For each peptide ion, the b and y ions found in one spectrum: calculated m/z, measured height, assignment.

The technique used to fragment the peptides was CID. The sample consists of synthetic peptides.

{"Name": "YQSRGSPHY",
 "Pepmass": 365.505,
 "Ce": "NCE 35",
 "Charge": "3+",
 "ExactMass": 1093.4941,
 "ms2": [[182.081,10,"y1"],[208.600,1,"y3++"],[252.116,1,"y4++"],[268.135,2,"b4++"],[280.627,1,"y5++"],[292.129,19,"b2"],[296.646,1,"b5++"],[319.140,1,"y2"],[340.162,1,"b6++"],[358.677,1,"y6++"],[379.161,1,"b3"],[388.688,1,"b7++"],[402.193,100,"y7++"],[416.193,2,"y3"],[466.223,60,"y8++"],[503.225,1,"y4"],[535.262,1,"b4"],[560.246,1,"y5"],[592.284,1,"b5"],[679.316,1,"b6"],[716.347,1,"y6"],[776.369,1,"b7"]]}

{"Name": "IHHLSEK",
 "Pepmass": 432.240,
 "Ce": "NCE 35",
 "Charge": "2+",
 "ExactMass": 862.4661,
 "ms2": [[251.150,65,"b2"],[276.155,1,"y2"],[294.666,4,"b5++"],[307.169,2,"y5++"],[363.187,15,"y3"],[375.698,39,"y6++"],[388.209,15,"b3"],[476.271,10,"y4"],[501.293,1,"b4"],[588.325,5,"b5"],[613.330,100,"y5"],[717.368,3,"b6"],[750.389,4,"y6"]]}

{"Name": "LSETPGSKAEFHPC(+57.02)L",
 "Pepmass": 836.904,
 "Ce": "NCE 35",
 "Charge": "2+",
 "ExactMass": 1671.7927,
 "ms2": [[292.133,9,"y2"],[330.166,1,"b3"],[389.185,66,"y3"],[431.214,8,"b4"],[437.200,1,"y7++"],[501.247,3,"y8++"],[526.244,8,"y4"],[528.266,7,"b5"],[573.274,7,"y10++"],[574.285,4,"b11++"],[585.288,3,"b6"],[621.800,48,"y11++"],[642.815,9,"b12++"],[672.320,37,"b7"],[672.324,37,"y12++"],[673.313,28,"y5"],[691.341,8,"b13++"],[736.846,5,"y13++"],[771.356,18,"b14++"],[780.362,27,"y14++"],[800.415,18,"b8"],[802.355,12,"y6"],[871.452,5,"b9"],[873.392,17,"y7"],[1000.495,20,"b10"],[1001.487,12,"y8"],[1088.519,7,"y9"],[1145.541,6,"y10"],[1147.563,13,"b11"],[1242.594,58,"y11"],[1284.622,100,"b12"],[1343.641,3,"y12"],[1472.684,1,"y13"],[1559.716,1,"y14"]]}

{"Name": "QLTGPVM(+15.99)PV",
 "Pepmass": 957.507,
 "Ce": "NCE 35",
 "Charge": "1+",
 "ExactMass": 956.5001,
 "ms2": [[362.174,39,"y3"],[400.219,1,"b4"],[461.243,1,"y4"],[497.272,1,"b5"],[558.296,36,"y5"],[596.340,15,"b6"],[615.317,79,"y6"],[716.365,94,"y7"],[743.376,100,"b7"],[829.449,4,"y8"],[840.428,6,"b8"]]}

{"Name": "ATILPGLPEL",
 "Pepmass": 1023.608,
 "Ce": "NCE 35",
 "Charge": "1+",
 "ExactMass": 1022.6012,
 "ms2": [[286.176,1,"b3"],[358.197,14,"y3"],[399.260,2,"b4"],[471.281,1,"y4"],[496.313,1,"b5"],[528.303,1,"y5"],[553.334,7,"b6"],[625.356,100,"y6"],[666.419,69,"b7"],[738.440,23,"y7"],[763.471,1,"b8"],[851.524,1,"y8"],[892.514,8,"b9"]]}

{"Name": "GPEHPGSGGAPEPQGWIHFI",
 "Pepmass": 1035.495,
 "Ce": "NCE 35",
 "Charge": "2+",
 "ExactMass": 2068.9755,
 "ms2": [[416.229,14,"y3"],[421.183,9,"b4"],[424.188,1,"b10++"],[472.715,3,"b11++"],[518.236,1,"b5"],[529.313,5,"y4"],[537.236,1,"b12++"],[575.257,2,"b6"],[612.314,1,"y10++"],[649.792,1,"b14++"],[662.289,4,"b7"],[676.343,3,"y12++"],[678.302,1,"b15++"],[715.393,3,"y5"],[719.311,7,"b8"],[748.370,2,"y14++"],[771.342,2,"b16++"],[772.414,8,"y6"],[776.332,5,"b9"],[825.407,17,"y16++"],[827.884,8,"b17++"],[847.369,35,"b10"],[893.937,41,"y17++"],[896.414,69,"b18++"],[900.473,1,"y7"],[944.422,3,"b11"],[958.458,5,"y18++"],[969.948,100,"b19++"],[997.525,46,"y8"],[1006.984,5,"y19++"],[1073.465,44,"b12"],[1126.568,2,"y9"],[1170.517,1,"b13"],[1223.621,38,"y10"],[1294.658,5,"y11"],[1298.576,10,"b14"],[1351.679,5,"y12"],[1355.597,5,"b15"],[1408.701,6,"y13"],[1495.733,6,"y14"],[1541.677,13,"b16"],[1552.754,8,"y15"],[1649.807,60,"y16"],[1654.761,41,"b17"],[1786.866,2,"y17"],[1791.820,1,"b18"],[1915.909,1,"y18"]]}

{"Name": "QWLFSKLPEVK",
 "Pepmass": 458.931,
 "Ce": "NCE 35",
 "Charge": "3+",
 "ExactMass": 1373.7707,
 "ms2": [[147.113,5,"y1"],[236.642,10,"y4++"],[246.181,100,"y2"],[293.184,11,"y5++"],[315.145,3,"b2"],[357.231,9,"y6++"],[375.224,1,"y3"],[395.716,2,"b6++"],[400.747,43,"y7++"],[428.229,3,"b3"],[472.277,73,"y4"],[474.282,78,"y8++"],[500.784,1,"b8++"],[530.824,46,"y9++"],[565.306,42,"b9++"],[575.298,1,"b4"],[585.361,11,"y5"],[614.840,4,"b10++"],[623.863,7,"y10++"],[662.330,1,"b5"],[713.456,1,"y6"],[790.425,2,"b6"],[800.488,1,"y7"],[903.509,2,"b7"],[947.556,1,"y8"],[1000.561,1,"b8"]]}

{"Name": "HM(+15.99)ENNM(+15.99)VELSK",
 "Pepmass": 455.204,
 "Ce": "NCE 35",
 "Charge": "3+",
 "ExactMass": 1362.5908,
 "ms2": [[147.113,2,"y1"],[174.118,1,"y3++"],[207.576,1,"b3++"],[234.145,7,"y2"],[238.639,1,"y4++"],[264.597,2,"b4++"],[285.102,1,"b2"],[288.174,4,"y5++"],[321.619,9,"b5++"],[347.229,12,"y3"],[361.691,12,"y6++"],[395.136,100,"b6++"],[414.144,7,"b3"],[418.713,10,"y7++"],[444.671,29,"b7++"],[476.271,45,"y4"],[509.192,4,"b8++"],[528.187,7,"b4"],[565.734,6,"b9++"],[575.340,57,"y5"],[609.250,7,"b10++"],[613.773,1,"y10++"],[642.230,11,"b5"],[722.375,7,"y6"],[789.265,8,"b6"],[836.418,1,"y7"],[888.334,1,"b7"],[950.461,1,"y8"],[1017.376,1,"b8"],[1130.460,1,"b9"]]}